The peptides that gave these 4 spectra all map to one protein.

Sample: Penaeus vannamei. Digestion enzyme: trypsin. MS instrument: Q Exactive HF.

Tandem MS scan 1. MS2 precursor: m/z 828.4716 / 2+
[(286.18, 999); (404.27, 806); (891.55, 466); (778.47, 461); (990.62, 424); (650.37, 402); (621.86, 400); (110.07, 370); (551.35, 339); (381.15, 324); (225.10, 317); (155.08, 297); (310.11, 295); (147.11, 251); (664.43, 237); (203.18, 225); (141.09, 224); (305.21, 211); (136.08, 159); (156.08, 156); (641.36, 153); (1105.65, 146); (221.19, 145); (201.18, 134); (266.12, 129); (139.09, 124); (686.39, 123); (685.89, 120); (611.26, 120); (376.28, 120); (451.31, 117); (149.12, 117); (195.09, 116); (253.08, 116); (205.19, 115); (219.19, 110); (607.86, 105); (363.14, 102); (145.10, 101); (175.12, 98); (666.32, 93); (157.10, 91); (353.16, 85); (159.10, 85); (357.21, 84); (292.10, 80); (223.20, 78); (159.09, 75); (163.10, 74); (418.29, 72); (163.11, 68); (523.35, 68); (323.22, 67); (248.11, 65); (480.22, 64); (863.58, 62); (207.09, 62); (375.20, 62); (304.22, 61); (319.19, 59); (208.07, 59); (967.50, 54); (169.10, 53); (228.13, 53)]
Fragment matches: 286.18 [y3], 357.21 [y4], 666.32 [y7], 404.27 [b1], 551.35 [b2], 664.43 [b3], 778.47 [b4], 891.55 [b5], 990.62 [b6], 1105.65 [b7], 621.86 [b8²⁺], 650.37 [b9²⁺], 685.89 [b10²⁺], 641.36 [b9-H2O²⁺], 376.28 [a1], 523.35 [a2], 155.08 [int. PG], 169.10 [int. AP], 195.09 [int. HG], 228.13 [int. IN], 266.12 [int. HGA], 310.11 [int. DHG], 375.20 [int. FIN], 381.15 [int. DHGA], 110.07 [H immonium], 686.39 [b10²⁺+i]
Candidates: {"[+304.2054]-VFINLVDHGAPGI": "near certain"}

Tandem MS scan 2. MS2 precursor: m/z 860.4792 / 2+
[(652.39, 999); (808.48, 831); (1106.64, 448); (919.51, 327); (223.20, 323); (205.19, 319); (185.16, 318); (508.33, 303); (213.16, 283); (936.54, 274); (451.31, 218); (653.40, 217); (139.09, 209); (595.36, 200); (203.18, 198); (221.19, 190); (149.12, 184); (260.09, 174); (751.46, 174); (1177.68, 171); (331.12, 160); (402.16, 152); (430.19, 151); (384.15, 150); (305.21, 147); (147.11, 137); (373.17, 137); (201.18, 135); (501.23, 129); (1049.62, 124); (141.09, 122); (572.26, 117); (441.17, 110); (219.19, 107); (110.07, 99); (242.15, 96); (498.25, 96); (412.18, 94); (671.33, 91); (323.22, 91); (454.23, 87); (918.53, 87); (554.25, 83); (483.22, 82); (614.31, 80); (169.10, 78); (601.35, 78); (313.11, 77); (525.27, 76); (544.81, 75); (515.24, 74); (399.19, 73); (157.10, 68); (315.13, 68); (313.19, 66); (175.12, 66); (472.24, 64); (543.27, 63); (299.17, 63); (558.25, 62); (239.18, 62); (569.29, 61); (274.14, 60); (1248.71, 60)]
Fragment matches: 451.31 [y1], 508.33 [y2], 595.36 [y3], 652.39 [y4], 751.46 [y5], 808.48 [y6], 936.54 [y7], 1049.62 [y8], 1106.64 [y9], 1177.68 [y10], 1248.71 [y11], 213.16 [b2], 472.24 [b5], 543.27 [b6], 614.31 [b7], 671.33 [b8], 918.53 [y7-H2O], 919.51 [y7-NH3], 544.81 [y9-H2O²⁺], 454.23 [b5-H2O], 525.27 [b6-H2O], 185.16 [a2], 157.10 [int. GV], 242.15 [int. LQ], 260.09 [int. SGD], 299.17 [int. GLQ], 313.19 [int. AAGL], 315.13 [int. GDAA], 331.12 [int. SGDA], 373.17 [int. LSGD]
Candidates: {"VLSGDAAGLQGVGSGK[+304.2054]": "near certain"}

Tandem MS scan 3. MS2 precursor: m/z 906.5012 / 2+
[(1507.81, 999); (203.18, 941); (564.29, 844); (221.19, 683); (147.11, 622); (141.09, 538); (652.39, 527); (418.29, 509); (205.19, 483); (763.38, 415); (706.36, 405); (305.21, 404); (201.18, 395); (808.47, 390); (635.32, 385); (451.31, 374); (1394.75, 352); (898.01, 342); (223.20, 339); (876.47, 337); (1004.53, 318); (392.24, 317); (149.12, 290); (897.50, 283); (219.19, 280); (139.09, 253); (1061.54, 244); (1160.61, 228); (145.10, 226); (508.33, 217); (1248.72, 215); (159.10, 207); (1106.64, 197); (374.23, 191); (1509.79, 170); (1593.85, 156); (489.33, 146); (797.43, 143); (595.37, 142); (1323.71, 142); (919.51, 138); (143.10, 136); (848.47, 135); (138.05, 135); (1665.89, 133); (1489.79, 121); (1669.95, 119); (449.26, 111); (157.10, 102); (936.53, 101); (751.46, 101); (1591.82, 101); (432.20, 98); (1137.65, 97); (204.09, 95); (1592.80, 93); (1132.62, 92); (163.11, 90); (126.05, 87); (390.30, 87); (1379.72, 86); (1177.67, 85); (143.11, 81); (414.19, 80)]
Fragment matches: 451.31 [y1], 508.33 [y2], 595.37 [y3], 652.39 [y4], 751.46 [y5], 808.47 [y6], 936.53 [y7], 1106.64 [y9], 1177.67 [y10], 1248.72 [y11], 392.24 [b1], 449.26 [b2], 564.29 [b3], 635.32 [b4], 706.36 [b5], 763.38 [b6], 876.47 [b7], 1004.53 [b8], 1061.54 [b9], 1160.61 [b10], 919.51 [y7-NH3], 848.47 [a7], 1132.62 [a10], 897.50 [precursor-H2O²⁺], 305.21 [intact tag], 898.01 [precursor-H2O²⁺+i]
Candidates: {"[+304.2054]-SGDAAGLQGVGSGK[+304.2054]": "near certain"}

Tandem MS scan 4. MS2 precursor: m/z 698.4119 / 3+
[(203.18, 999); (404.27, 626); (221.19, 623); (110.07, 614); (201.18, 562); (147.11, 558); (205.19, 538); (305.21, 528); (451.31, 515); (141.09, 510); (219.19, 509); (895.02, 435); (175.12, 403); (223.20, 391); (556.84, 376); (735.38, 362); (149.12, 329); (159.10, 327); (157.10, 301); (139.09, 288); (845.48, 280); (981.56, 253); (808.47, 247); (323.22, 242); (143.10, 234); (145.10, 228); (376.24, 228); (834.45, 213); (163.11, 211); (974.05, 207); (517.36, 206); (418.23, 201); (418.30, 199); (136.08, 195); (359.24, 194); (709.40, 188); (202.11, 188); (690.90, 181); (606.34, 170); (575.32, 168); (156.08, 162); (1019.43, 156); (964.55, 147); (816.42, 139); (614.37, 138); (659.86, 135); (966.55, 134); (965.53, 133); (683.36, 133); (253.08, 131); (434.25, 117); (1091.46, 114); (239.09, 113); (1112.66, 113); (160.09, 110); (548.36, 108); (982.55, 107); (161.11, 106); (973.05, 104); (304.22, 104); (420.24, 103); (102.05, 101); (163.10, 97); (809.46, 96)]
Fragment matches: 451.31 [y1], 614.37 [y2], 981.56 [y6], 845.48 [y12²⁺], 404.27 [b1], 517.36 [b2], 1112.66 [b7], 556.84 [b7²⁺], 690.90 [b10²⁺], 964.55 [y6-NH3], 136.08 [Y immonium]
Candidates: {"[+304.2054]-VIINRPDGPNVYK[+304.2054]": "near certain"}

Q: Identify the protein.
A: legumain (C7M84_021505, A0A423S9E0).

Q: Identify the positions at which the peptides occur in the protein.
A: VIINRPDGPNVYK (85-97), VLSGDAAGLQGVGSGK (116-131), SGDAAGLQGVGSGK (118-131), VFINLVDHGAPGI (141-153).

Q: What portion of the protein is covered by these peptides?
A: They cover 42 of 460 residues (9%).